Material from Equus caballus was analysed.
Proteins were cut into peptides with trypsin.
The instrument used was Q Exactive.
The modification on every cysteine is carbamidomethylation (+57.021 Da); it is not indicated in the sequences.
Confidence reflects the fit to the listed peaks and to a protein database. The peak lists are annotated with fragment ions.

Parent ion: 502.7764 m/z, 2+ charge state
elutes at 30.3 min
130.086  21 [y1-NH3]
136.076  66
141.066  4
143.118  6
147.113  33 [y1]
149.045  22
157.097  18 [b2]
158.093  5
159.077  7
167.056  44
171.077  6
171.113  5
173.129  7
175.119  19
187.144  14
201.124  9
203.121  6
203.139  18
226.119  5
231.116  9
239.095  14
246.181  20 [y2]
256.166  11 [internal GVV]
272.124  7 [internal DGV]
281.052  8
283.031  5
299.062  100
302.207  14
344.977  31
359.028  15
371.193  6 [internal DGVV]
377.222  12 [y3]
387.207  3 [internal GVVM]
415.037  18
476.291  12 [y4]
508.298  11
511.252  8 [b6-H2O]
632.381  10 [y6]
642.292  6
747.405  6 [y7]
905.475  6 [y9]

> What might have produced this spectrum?
VGTDGVVMVK
Confidence: very high
Alternatives: none in contention

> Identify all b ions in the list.
b2.

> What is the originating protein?
Cadherin-1 (CDH1, F6Y0D9), residues 77 to 86.

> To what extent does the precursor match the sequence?
Using the theoretical m/z of 502.7759, one obtains an error of +1.0 ppm.